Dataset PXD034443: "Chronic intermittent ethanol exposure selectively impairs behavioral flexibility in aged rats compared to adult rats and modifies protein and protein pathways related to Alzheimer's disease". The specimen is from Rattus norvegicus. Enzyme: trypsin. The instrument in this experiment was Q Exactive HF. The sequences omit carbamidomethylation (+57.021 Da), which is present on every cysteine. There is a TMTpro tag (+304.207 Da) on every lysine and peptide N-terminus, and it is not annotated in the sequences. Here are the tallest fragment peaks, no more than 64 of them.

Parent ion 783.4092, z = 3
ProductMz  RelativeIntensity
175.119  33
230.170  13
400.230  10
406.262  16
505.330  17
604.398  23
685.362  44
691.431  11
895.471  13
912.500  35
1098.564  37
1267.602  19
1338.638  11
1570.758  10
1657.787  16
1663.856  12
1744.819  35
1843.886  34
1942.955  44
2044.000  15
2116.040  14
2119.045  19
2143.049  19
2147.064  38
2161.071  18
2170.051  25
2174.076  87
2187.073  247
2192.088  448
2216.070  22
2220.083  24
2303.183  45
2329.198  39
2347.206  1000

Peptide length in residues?
21 residues in total.

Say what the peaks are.
- 175.119: y1
- 400.230: y3
- 406.262: b1
- 505.330: b2
- 604.398: b3
- 685.362: y6
- 691.431: b4
- 895.471: y8-17
- 912.500: y8
- 1098.564: y10
- 1267.602: y12-17
- 1338.638: y13-17
- 1570.758: y16
- 1657.787: y17
- 1663.856: b15
- 1744.819: y18
- 1843.886: y19
- 1942.955: y20

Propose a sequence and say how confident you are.
TVVSSGSAAGEGEARPSTPQR
Probability correct: 99%

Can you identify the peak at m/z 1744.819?
The signal at m/z 1744.819 corresponds to y18, namely the last 18 residues (SSGSAAGEGEARPSTPQR), charge 1+.

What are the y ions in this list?
y1, y3, y6, y8, y10, y16, y17, y18, y19 and y20.